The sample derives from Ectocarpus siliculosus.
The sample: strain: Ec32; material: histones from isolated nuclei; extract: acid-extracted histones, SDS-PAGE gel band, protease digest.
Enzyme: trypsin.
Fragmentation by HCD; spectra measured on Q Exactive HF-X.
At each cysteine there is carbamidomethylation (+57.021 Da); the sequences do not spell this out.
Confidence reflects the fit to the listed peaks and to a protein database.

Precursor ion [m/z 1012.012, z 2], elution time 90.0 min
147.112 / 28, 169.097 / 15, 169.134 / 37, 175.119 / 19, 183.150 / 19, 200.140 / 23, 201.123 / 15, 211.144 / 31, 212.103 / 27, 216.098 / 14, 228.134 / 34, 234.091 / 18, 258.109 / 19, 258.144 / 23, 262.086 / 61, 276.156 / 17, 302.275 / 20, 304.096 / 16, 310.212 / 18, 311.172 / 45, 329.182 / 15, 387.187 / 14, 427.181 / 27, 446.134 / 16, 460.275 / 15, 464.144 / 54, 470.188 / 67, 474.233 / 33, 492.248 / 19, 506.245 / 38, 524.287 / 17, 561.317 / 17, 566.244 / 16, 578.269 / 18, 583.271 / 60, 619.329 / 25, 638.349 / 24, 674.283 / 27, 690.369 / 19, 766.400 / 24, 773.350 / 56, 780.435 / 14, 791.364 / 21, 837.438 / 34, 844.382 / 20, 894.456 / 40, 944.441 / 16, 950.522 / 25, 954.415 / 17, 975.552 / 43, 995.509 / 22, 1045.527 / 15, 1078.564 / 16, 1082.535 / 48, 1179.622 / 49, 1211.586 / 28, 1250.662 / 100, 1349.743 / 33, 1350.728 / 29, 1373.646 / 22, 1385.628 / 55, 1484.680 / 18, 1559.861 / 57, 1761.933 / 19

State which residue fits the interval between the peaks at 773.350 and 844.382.
Gap: 71.032 | Match: alanine (A) | Residue mass: 71.037

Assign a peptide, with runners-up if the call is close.
TCSDPLVATQLFETALEK
Certainty: 90%

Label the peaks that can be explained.
147.11 is y1, 234.09 is a2, 258.14 is y2-H2O, 262.09 is b2, 276.16 is y2, 310.21 is internal-PLV, 446.13 is b4-H2O, 460.28 is y4, 464.14 is b4, 561.32 is y5, 674.28 is b6, 690.37 is y6, 773.35 is b7, 780.44 is y14^2+, 837.44 is y7, 844.38 is b8, 950.52 is y8, 1078.56 is y9, 1179.62 is y10, 1250.66 is y11, 1349.74 is y12, 1559.86 is y14, 1761.93 is y16

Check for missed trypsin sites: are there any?
No missed cleavages.

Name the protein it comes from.
26S proteasome subunit like protein (Esi_0280_0027, D7FUW8), residues 83 to 100.

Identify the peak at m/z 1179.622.
m/z: 1179.622 | Ion: y10 | Description: the last 10 residues (TQLFETALEK), charge 1+

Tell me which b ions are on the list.
b2, b4, b6, b7 and b8.